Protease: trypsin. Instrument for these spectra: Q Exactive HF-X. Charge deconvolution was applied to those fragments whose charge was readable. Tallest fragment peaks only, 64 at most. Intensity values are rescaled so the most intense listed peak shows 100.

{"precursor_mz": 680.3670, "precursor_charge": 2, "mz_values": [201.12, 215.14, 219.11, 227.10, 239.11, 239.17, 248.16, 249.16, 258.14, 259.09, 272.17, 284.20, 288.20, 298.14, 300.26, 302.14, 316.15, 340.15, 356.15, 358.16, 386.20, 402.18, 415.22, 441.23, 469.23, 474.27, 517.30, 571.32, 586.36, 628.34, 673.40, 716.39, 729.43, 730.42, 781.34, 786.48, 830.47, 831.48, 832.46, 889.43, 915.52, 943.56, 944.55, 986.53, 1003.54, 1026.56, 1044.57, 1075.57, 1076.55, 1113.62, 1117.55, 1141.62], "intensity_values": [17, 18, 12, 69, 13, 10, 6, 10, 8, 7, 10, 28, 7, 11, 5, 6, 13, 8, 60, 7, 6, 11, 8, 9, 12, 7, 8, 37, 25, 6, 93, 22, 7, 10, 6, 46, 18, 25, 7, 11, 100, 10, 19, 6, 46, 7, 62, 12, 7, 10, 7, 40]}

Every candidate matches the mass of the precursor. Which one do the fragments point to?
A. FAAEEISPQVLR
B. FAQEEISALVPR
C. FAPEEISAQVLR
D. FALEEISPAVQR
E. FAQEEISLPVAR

Answer: C, FAPEEISAQVLR.

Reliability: 99%
Peak assignments: IS internal 201.12, b2 219.11, PE internal 227.10, EE internal 259.09, y2 288.20, APE internal 298.14, PEE internal 356.15, SAQV internal 386.20, PEEI internal 469.23, y10²⁺ 571.32, y5 586.36, y6 673.40, y7 786.48, y8 915.52, y9-H2O 1026.56, y9 1044.57, y10 1141.62